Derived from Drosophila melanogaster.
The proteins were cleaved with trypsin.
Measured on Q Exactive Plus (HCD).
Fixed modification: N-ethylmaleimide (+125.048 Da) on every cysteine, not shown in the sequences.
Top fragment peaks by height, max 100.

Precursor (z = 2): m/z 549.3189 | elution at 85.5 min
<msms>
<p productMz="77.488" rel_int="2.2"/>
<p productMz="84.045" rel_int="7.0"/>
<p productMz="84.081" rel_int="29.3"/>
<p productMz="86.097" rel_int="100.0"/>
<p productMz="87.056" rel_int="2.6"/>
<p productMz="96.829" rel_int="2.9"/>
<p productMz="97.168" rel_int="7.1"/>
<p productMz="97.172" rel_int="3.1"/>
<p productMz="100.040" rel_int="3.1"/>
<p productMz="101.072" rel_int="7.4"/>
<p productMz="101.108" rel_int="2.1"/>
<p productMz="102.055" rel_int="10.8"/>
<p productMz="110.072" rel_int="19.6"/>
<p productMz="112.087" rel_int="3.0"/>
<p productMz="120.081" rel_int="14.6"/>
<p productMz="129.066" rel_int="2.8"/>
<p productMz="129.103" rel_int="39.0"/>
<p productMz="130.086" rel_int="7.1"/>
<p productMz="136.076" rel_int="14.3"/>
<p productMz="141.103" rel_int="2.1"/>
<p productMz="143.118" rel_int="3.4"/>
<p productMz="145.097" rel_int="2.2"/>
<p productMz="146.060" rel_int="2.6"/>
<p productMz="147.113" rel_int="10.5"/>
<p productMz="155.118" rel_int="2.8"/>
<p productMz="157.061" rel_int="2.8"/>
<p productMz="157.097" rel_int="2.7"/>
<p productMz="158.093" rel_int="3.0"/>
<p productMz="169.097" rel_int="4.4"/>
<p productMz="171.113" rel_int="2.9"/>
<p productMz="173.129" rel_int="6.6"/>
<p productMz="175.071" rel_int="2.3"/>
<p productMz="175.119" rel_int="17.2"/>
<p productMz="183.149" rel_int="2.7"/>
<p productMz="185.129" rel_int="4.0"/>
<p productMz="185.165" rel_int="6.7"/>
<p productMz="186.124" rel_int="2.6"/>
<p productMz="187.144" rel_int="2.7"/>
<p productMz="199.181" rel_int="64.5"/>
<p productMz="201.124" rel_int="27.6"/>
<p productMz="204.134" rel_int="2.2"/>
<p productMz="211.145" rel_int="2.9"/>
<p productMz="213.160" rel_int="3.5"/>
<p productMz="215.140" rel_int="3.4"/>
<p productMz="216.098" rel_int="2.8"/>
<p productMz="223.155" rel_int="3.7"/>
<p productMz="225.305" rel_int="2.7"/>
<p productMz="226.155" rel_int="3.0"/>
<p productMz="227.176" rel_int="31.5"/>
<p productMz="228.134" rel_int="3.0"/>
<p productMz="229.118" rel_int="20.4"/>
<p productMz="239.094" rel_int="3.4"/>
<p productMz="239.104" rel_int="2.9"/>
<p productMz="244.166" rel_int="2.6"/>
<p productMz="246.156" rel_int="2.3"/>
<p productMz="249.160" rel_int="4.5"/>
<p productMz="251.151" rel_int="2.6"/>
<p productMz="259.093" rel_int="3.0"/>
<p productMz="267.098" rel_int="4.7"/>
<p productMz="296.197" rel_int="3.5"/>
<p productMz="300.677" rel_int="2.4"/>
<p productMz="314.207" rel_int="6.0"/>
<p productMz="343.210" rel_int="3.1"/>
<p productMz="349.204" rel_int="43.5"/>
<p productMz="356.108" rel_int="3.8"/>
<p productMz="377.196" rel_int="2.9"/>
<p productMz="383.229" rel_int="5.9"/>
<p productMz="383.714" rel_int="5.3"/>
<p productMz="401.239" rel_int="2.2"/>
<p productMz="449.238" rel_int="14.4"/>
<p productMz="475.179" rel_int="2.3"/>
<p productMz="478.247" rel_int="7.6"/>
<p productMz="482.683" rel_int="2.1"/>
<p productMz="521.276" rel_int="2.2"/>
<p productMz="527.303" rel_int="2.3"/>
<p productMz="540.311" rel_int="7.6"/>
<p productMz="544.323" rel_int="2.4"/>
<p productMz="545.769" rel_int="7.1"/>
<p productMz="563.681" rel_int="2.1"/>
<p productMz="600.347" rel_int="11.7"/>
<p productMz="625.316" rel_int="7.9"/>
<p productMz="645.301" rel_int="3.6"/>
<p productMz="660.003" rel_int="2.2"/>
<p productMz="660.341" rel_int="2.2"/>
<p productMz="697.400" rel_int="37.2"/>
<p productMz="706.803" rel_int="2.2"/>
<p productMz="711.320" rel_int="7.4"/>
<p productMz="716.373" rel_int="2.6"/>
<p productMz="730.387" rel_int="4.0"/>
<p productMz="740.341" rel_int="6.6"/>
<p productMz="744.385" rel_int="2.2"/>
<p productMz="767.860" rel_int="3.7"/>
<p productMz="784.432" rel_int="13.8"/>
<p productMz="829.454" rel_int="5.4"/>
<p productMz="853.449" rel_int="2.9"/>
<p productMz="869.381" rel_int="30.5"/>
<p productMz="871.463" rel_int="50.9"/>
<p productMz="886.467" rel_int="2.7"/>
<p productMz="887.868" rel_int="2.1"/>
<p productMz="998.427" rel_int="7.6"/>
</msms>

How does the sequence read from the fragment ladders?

Charge 2+ and m/z 549.3189 put the neutral mass of the precursor at 1096.623 Da.

Take water plus a proton (19.018) as the start and read the y series from the C-terminus:
y1 175.119: +156.101 = R
y2 246.156: +71.037 = A
y 600.347: +354.191 = unidentified residues
y 697.400: +97.053 = P
y 784.432: +87.032 = S
y 871.463: +87.031 = S
Final y -> MH+: 226.17 = possibly L/I + L/I

The b ladder begins at 1.007 (a proton) and is read from the N-terminus:
b2 227.176: +226.169 = possibly L/I + L/I
b3 314.207: +87.031 = S
b4 401.239: +87.032 = S

Reading, N- to C-terminus: [226.169 Da]SSP[354.191 Da]AR (unresolved stretches are given as masses).

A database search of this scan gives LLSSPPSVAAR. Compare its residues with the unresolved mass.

LL weighs 226.168, for the gap of 226.169.
PSVA weighs 354.190, for the gap of 354.191.
Whole peptide: calculated 1096.624 Da, measured 1096.623.

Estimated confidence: 99%
Peak assignments: 86.10 is imm(L/I); 112.09 is imm(R-17); 143.12 is int(VA-28); 157.06 is int(SS-18); 158.09 is y1-17; 171.11 is int(VA); 173.13 is int(LS-28); 175.07 is int(SS); 175.12 is y1; 199.18 is a2; 201.12 is int(LS); 227.18 is b2; 246.16 is y2; 296.20 is b3-18; 300.68 is y6^2; 314.21 is b3; 349.20 is y7^2; 383.23 is b4-18; 383.71 is y8-18^2; 401.24 is b4; 540.31 is precursor-18^2; 600.35 is y6; 697.40 is y7; 784.43 is y8; 853.45 is y9-18; 871.46 is y9